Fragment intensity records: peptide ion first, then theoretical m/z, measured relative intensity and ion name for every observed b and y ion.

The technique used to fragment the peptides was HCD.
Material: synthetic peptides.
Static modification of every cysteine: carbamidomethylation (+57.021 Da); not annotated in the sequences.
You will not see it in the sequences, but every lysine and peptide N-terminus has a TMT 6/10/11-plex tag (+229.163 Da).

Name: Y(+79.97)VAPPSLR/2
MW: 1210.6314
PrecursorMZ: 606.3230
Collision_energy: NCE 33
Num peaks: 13
175.12 69 y(1)
288.20 11 y(2)
375.24 3 y(3)
472.29 8 y(4)
473.20 21 b(1)
569.34 57 y(5)
572.27 23 b(2)
640.38 16 y(6)
643.31 100 b(3)
739.45 13 y(7)
740.36 7 b(4)
924.44 5 b(6)
1037.53 4 b(7)

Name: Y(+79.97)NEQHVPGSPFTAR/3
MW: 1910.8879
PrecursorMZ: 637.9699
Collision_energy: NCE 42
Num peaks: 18
175.12 25 y(1)
246.16 4 y(2)
296.17 1 y(5)++
347.20 3 y(3)
416.72 2 y(8)++
473.20 11 b(1)
491.21 19 b(5)++
494.27 3 y(4)
587.24 20 b(2)
591.32 13 y(5)
678.36 4 y(6)
716.29 39 b(3)
735.38 11 y(7)
832.43 100 y(8)
844.34 85 b(4)
931.50 6 y(9)
981.40 5 b(5)
1068.56 1 y(10)

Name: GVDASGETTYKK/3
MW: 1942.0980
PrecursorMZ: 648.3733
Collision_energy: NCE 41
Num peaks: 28
287.19 30 b(1)
367.27 3 y(2)++
376.28 55 y(1)
386.26 30 b(2)
448.80 8 y(3)++
499.33 15 y(4)++
501.29 100 b(3)
549.85 17 y(5)++
572.32 22 b(4)
614.37 4 y(6)++
642.88 7 y(7)++
659.36 17 b(5)
686.40 7 y(8)++
716.38 16 b(6)
721.92 34 y(9)++
733.53 12 y(2)
779.43 9 y(10)++
784.42 12 b(11)++
845.42 30 b(7)
896.60 11 y(3)
946.47 11 b(8)
997.64 8 y(4)
1047.52 10 b(9)
1098.69 12 y(5)
1210.58 11 b(10)
1284.76 15 y(7)
1371.79 6 y(8)
1557.85 6 y(10)

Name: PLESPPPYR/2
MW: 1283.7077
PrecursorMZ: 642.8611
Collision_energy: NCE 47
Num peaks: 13
175.12 94 y(1)
327.22 8 b(1)
338.18 5 y(2)
435.24 16 y(3)
440.31 53 b(2)
532.29 28 y(4)
569.35 78 b(3)
629.34 53 y(5)
656.38 100 b(4)
716.37 29 y(6)
753.43 3 b(5)
845.42 6 y(7)
958.50 5 y(8)

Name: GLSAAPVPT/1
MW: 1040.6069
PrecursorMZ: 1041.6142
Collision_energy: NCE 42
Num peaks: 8
217.12 27 y(2)
287.19 28 b(1)
400.28 34 b(2)
487.31 100 b(3)
558.34 89 b(4)
629.38 48 b(5)
726.43 5 b(6)
825.50 2 b(7)

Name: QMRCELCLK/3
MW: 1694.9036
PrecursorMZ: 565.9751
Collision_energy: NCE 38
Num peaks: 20
323.19 26 b(3)++
325.20 7 y(3)++
358.23 33 b(1)
376.28 100 y(1)
403.20 5 b(4)++
467.73 44 b(5)++
489.27 19 b(2)
489.36 74 y(2)
524.27 12 b(6)++
604.28 24 b(7)++
645.37 5 b(3)
649.39 78 y(3)
660.82 8 b(8)++
669.85 44 y(8)++
762.47 22 y(4)
891.52 9 y(5)
934.44 8 b(5)
1047.53 4 b(6)
1051.55 6 y(6)
1207.56 3 b(7)

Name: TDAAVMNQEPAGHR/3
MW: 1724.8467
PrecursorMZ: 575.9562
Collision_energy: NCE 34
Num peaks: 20
175.12 13 y(1)
269.15 20 y(5)++
312.18 2 y(2)
369.20 7 y(3)
440.24 8 y(4)
446.24 5 b(2)
454.72 3 y(8)++
517.28 11 b(3)
537.29 100 y(5)
588.32 65 b(4)
666.33 20 y(6)
687.39 77 b(5)
776.37 5 b(13)++
794.39 10 y(7)
818.43 21 b(6)
908.43 12 y(8)
932.47 7 b(7)
1039.47 4 y(9)
1060.53 1 b(8)
1189.57 2 b(9)

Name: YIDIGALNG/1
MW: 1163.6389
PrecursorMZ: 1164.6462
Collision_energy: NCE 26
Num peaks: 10
393.23 17 b(1)
506.32 28 b(2)
544.31 2 y(6)
621.34 100 b(3)
734.43 64 b(4)
772.42 2 y(8)
791.45 35 b(5)
862.49 78 b(6)
975.57 77 b(7)
1089.61 43 b(8)

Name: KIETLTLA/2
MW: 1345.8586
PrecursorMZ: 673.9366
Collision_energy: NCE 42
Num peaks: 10
203.14 9 y(2)
465.80 100 b(4)++
522.35 43 b(5)++
572.87 17 b(6)++
587.43 18 b(1)
700.51 4 b(2)
829.55 11 b(3)
930.60 9 b(4)
1043.69 4 b(5)
1144.73 1 b(6)

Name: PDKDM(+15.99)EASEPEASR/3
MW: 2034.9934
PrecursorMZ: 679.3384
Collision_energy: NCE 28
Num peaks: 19
175.12 13 y(1)
333.19 27 y(3)
400.26 7 b(3)++
442.25 23 b(2)
457.77 100 b(4)++
531.29 5 b(5)++
559.28 43 y(5)
595.81 19 b(6)++
631.33 12 b(7)++
674.84 8 b(8)++
688.33 3 y(6)
739.37 53 b(9)++
775.36 6 y(7)
797.88 22 y(12)++
846.40 8 y(8)
852.41 26 b(11)++
887.93 6 b(12)++
931.45 10 b(13)++
1122.47 11 y(10)

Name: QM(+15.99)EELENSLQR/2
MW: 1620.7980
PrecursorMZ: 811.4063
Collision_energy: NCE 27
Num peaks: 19
175.12 95 y(1)
303.18 15 y(2)
358.23 100 b(1)
416.26 15 y(3)
505.26 20 b(2)
617.34 88 y(5)
634.31 33 b(3)
746.38 24 y(6)
763.35 40 b(4)
859.46 42 y(7)
876.43 24 b(5)
988.51 28 y(8)
1005.48 46 b(6)
1117.55 16 y(9)
1119.52 13 b(7)
1206.55 16 b(8)
1264.58 29 y(10)
1319.64 20 b(9)
1447.69 19 b(10)